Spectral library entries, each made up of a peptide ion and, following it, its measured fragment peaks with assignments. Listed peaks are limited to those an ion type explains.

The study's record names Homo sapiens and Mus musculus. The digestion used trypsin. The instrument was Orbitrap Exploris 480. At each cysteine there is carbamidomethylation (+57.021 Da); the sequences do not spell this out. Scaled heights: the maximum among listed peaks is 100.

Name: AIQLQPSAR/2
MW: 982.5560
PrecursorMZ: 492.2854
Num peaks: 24
157.133 94 a2
175.119 28 y1
185.128 27 b2
214.155 11 int IQ-CO
226.118 5 int QP
242.150 17 int IQ
246.156 4 y2
313.187 34 b3
316.161 4 y3-NH3
333.189 6 y3
370.208 8 int QLQ
391.220 23 y7-H2O²⁺
412.230 4 y4-H2O
413.214 20 y4-NH3
426.271 2 b4
430.241 100 y4
540.289 8 y5-H2O
541.273 15 y5-NH3
558.299 37 y5
654.359 2 y6-NH3
671.383 65 y6
781.431 5 y7-H2O
782.415 18 y7-NH3
799.441 61 y7
Probability correct: 0.99

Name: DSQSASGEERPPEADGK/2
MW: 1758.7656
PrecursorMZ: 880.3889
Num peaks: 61
129.102 23 y1-H2O
130.086 9 y1-NH3
147.113 11 y1
175.071 13 a2
185.055 11 b2-H2O
186.123 9 y2-H2O
187.107 4 y2-NH3
198.087 11 int SQ-H2O
203.066 15 b2
204.134 87 y2
216.097 22 int SQ
269.124 4 int QSA-H2O
287.134 3 int QSA
313.114 30 b3-H2O
319.161 23 y3
331.125 23 b3
373.135 6 int EADG
390.198 19 y4
400.146 29 b4-H2O
401.130 3 b4-NH3
418.157 29 b4
471.183 16 b5-H2O
489.193 6 b5
510.219 7 int PPEAD
558.216 4 b6-H2O
592.780 6 y11²⁺
616.293 7 y6
627.294 3 y12-H2O²⁺
636.296 16 y12²⁺
671.815 14 y13²⁺
695.338 11 y7-H2O
713.346 48 y7
715.329 28 y14²⁺
770.849 22 y15-NH3²⁺
779.362 14 y15²⁺
813.868 5 y16-H2O²⁺
822.873 23 y16²⁺
869.445 22 y8
871.384 22 prec-H2O²⁺
871.881 26 prec-NH3²⁺
980.477 5 y9-H2O
998.488 30 y9
1019.435 5 a10
1047.434 33 b10
1109.529 5 y10-H2O
1127.531 16 y10
1166.542 7 y11-H2O
1167.531 4 y11-NH3
1184.552 54 y11
1253.569 9 y12-H2O
1271.584 100 y12
1324.602 3 y13-H2O
1342.620 54 y13
1370.580 17 b13
1411.642 11 y14-H2O
1429.655 57 y14
1441.617 18 b14
1538.632 3 b15-H2O
1539.640 4 b15-H2O iso1
1556.646 36 b15
1613.666 6 b16
Probability correct: 0.99

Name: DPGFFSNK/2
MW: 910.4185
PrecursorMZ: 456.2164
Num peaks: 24
120.080 72 imm. F
129.102 100 y1-H2O
130.086 21 y1-NH3
147.112 31 y1
155.081 18 int PG
185.092 60 a2
195.076 17 b2-H2O
205.097 7 int GF
213.087 32 b2
244.129 13 y2-NH3
252.097 14 b3-H2O
261.155 23 y2
270.108 26 b3
302.149 10 int PGF
331.161 7 y3-NH3
348.187 46 y3
352.164 6 int GFF
398.703 20 y7²⁺
439.197 5 int GFFS
477.244 5 y4-H2O
495.256 31 y4
642.324 14 y5
699.345 48 y6
796.398 2 y7
Probability correct: 0.99

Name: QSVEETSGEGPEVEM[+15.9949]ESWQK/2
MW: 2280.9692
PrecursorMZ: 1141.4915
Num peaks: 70
129.102 8 y1-H2O
130.086 9 y1-NH3
147.112 20 y1
159.091 13 imm. W
159.112 8 int SV-CO
187.107 10 int SV
188.103 16 a2
198.087 37 b2-H2O
199.071 8 b2-NH3
216.097 49 b2
229.118 38 int VE
257.160 17 y2-H2O
258.144 25 y2-NH3
259.092 41 int EE
275.171 29 y2
297.155 62 b3-H2O
298.139 37 b3-NH3
315.145 7 int WQ
315.166 47 b3
316.150 7 int SVE
342.129 28 int EET-H2O
358.161 17 int VEE
360.140 18 int EET
375.151 7 int ETSG
426.198 33 b4-H2O
427.181 47 b4-NH3
444.208 24 b4
461.250 32 y3
548.282 54 y4
555.240 32 b5-H2O
556.224 22 b5-NH3
573.252 16 b5
656.288 21 b6-H2O
657.273 24 b6-NH3
674.300 9 b6
677.325 28 y5
743.318 10 b7-H2O
760.363 23 y6-CH4SO
800.338 8 b8-H2O
824.358 34 y6
889.404 36 y7-CH4SO
929.382 22 b9-H2O
935.392 7 y7-H2O
947.395 10 b9
953.401 56 y7
986.398 11 b10-H2O
988.473 13 y8-CH4SO
1004.415 9 b10
1052.470 25 y8
1132.479 15 prec-H2O²⁺
1212.498 8 b12-H2O
1214.567 32 y10-CH4SO
1271.589 67 y11-CH4SO
1278.564 45 y10
1311.571 7 b13-H2O
1317.572 7 y11-H2O
1335.587 100 y11
1400.634 10 y12-CH4SO
1457.652 34 y13-CH4SO
1464.626 19 y12
1521.652 45 y13
1544.685 31 y14-CH4SO
1590.679 7 y14-H2O
1608.683 34 y14
1645.730 23 y15-CH4SO
1709.734 24 y15
1774.781 11 y16-CH4SO
1820.760 6 y16-H2O
1838.768 9 y16
1967.824 7 y17
Probability correct: 0.99

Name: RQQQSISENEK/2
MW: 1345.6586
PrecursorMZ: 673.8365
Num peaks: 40
129.102 75 y1-H2O
130.086 47 y1-NH3
147.113 95 y1
199.071 8 int SE-H2O
216.098 16 int QS
217.082 20 int SE
226.082 14 int EN-H2O
244.093 18 int EN
258.144 59 y2-H2O
276.156 49 y2
285.167 15 b2
314.662 15 b5²⁺
331.125 10 int SEN
373.172 24 y3-NH3
390.198 46 y3
413.226 20 b3
414.721 13 b7²⁺
519.241 16 y4
541.286 42 b4
589.245 9 y5-NH3
606.274 39 y5
610.301 13 b5-H2O
628.319 42 b5
664.833 37 prec-H2O²⁺
665.328 67 prec-NH3²⁺
713.406 54 a6
741.401 82 b6
800.438 19 a7
806.389 12 y7
811.407 18 b7-NH3
828.431 55 b7
929.478 62 a8
939.464 13 b8-H2O
957.474 100 b8
1043.519 19 a9
1054.494 14 b9-NH3
1071.516 54 b9
1172.570 62 a10
1183.544 11 b10-NH3
1200.562 37 b10
Probability correct: 0.99

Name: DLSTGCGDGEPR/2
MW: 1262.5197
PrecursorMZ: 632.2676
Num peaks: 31
133.043 6 imm. C(cam)
161.092 8 int ST-CO
171.076 8 int ST-H2O
175.118 16 y1
187.071 4 int GE
189.087 6 int ST
201.123 100 a2
218.059 5 int GC
229.118 32 b2
255.145 10 y2-NH3
272.171 48 y2
298.139 12 b3-H2O
316.150 7 b3
333.087 1 int CGD
386.655 1 y7-H2O²⁺
395.662 6 y7²⁺
399.187 4 b4-H2O
401.211 1 y3
456.209 1 b5-H2O
458.235 27 y4
509.207 2 y10-H2O²⁺
555.253 1 y5-H2O
573.261 7 y5
630.283 29 y6
773.293 1 y7-NH3
790.313 19 y7
847.334 49 y8
930.370 2 y9-H2O
948.382 28 y9
1017.409 3 y10-H2O
1035.413 37 y10
Probability correct: 0.99